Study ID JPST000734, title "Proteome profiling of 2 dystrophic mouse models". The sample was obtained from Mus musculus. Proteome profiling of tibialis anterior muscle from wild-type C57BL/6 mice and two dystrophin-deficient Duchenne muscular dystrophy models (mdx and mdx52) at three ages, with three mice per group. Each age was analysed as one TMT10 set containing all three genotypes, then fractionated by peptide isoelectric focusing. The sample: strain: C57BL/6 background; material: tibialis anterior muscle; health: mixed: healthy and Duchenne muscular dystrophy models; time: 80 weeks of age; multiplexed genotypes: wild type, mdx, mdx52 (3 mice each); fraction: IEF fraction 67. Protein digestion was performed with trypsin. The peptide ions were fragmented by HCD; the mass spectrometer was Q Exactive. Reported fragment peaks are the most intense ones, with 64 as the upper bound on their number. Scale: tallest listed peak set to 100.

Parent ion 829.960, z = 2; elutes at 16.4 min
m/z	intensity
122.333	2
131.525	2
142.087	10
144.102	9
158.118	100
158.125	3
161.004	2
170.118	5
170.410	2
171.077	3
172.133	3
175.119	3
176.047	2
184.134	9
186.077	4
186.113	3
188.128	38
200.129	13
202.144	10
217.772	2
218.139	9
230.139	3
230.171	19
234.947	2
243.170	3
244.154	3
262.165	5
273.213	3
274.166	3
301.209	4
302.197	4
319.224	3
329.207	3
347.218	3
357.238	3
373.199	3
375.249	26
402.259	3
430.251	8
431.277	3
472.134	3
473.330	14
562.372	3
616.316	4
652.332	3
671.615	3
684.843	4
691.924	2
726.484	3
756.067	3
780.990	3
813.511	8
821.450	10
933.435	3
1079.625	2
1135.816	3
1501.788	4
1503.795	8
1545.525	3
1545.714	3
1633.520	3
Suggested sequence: (+229.16)-AEGETESPRPK(+229.16) (prob. 0.90)
Neutral mass: 1657.905 Da
Order not shown by the fragments: G3-E4, T5-E6, P8-R9, P10-K11
Fragment assignments: [(473.330, "y2"), (726.484, "y4"), (813.511, "y5"), (301.209, "b1"), (430.251, "b2"), (616.316, "b4"), (933.435, "b7"), (273.213, "a1"), (402.259, "a2"), (821.450, "precursor-NH3++"), (230.171, "cleaved tag")]